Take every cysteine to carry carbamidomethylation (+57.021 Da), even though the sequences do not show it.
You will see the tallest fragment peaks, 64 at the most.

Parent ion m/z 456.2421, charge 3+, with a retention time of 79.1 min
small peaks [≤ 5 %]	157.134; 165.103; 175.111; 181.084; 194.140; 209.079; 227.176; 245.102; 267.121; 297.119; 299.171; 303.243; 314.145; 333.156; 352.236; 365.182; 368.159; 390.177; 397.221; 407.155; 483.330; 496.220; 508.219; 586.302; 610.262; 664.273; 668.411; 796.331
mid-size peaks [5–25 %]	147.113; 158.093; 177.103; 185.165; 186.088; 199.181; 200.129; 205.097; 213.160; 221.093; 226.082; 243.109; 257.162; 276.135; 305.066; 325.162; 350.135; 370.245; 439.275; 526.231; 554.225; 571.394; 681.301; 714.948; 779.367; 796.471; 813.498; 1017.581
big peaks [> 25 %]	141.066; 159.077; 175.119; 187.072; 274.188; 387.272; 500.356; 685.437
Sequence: GEYGFQNAILVR [50%]; alternatively GEYGFQNALIVR [50%]
The I/L forms fit the peaks equally well.
Precursor neutral mass: 1365.704 Da
Identified fragments (first sequence):
* 387.272 = y3
* 500.356 = y4
* 175.119 = y1
* 159.077 = a2
* 685.437 = y6
* 187.072 = b2
* 274.188 = y2
* 571.394 = y5
* 177.103 = internal-GF-CO
* 813.498 = y7
* 199.181 = internal-IL-CO
* 257.162 = y2-NH3
* 796.471 = y7-NH3
* 276.135 = internal-FQ
* 185.165 = internal-LV-CO
* 158.093 = y1-NH3
* 221.093 = internal-YG
* 370.245 = y3-NH3
* 350.135 = b3
* 526.231 = a5
* 205.097 = internal-GF
* 1017.581 = y9
* 213.160 = internal-LV
* 554.225 = b5
* 243.109 = internal-QN
* 186.088 = internal-NA
* 668.411 = y6-NH3
* 368.159 = internal-YGF
* 227.176 = internal-IL
* 407.155 = b4
* 333.156 = internal-GFQ
* 314.145 = internal-QNA
* 299.171 = internal-NAI
* 796.331 = b7
* 664.273 = b6-H2O
* 496.220 = internal-YGFQ
* 390.177 = internal-FQN
* 483.330 = y4-NH3
* 194.140 = y3(2+)

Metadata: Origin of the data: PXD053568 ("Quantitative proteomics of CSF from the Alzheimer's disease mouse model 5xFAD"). In terms of species, the sample is from Mus musculus. Experimental condition: material: cerebrospinal fluid. Peptides were produced with trypsin as the protease. Instrument: Q Exactive HF; fragmentation: HCD.